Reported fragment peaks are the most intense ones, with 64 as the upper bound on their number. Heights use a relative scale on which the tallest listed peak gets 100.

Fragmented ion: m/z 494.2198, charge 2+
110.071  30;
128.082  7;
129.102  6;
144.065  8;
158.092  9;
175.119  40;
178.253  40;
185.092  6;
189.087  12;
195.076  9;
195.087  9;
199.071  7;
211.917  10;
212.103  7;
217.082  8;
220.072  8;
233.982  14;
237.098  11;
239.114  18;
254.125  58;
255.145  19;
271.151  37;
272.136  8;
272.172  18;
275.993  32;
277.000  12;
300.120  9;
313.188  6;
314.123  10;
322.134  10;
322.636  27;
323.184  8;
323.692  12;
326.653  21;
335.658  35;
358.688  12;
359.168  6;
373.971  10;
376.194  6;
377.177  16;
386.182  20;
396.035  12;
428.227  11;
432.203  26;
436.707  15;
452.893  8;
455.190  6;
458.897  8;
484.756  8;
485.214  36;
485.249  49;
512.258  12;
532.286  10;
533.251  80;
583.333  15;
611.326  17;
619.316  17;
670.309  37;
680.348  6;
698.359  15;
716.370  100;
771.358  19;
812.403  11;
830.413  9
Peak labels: 175.119 y1; 272.172 y2; 432.203 y3; 533.251 y4; 670.309 y5; 335.658 y5 2+; 771.358 y6; 386.182 y6 2+; 436.707 y7 2+; 217.082 b2; 455.190 b4; 158.092 y1-NH3; 255.145 y2-NH3; 326.653 y5-H2O 2+; 377.177 y6-H2O 2+; 199.071 b2-H2O; 300.120 b3-H2O; 189.087 a2; 485.214 parent-H2O 2+; 110.071 immonium H
Best match: DTTHTC(+57.02)PR (confidence 0.99)
Modified residues: carbamidomethylation on C6
Formula: C38H62N14O15S
Monoisotopic mass: 986.4240 Da
Precursor mass error: +1.1 ppm
Bond coverage: 7 of 7
Species: Homo sapiens
Cleavage: one end was not made by the enzyme

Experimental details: Taxon: Homo sapiens. Cleaved with trypsin. The fragmentation method was HCD, and the measurements were made on Orbitrap Fusion Lumos.